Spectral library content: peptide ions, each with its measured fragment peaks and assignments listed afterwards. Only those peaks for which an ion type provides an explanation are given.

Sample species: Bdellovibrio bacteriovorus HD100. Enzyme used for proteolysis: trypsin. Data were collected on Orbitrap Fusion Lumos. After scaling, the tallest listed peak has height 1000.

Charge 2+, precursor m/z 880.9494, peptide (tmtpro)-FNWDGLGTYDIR
288.202/1000 y2,894.465/657 y8,867.429/239 b4
1473.693/143 b10,175.119/133 y1,305.214/116 cleaved tag
452.282/114 b1,136.076/103 immonium Y,1309.618/97 y11
566.327/89 b2,924.452/81 b5,872.435/79 prec-NH3++
1037.542/69 b6,424.288/50 a1,752.403/43 b3
724.413/40 a3,1456.678/34 b10-NH3,403.230/34 y3
1094.557/34 b7,271.176/33 y2-NH3,871.947/30 prec-H2O++
386.201/25 y3-NH3
Confidence: 0.99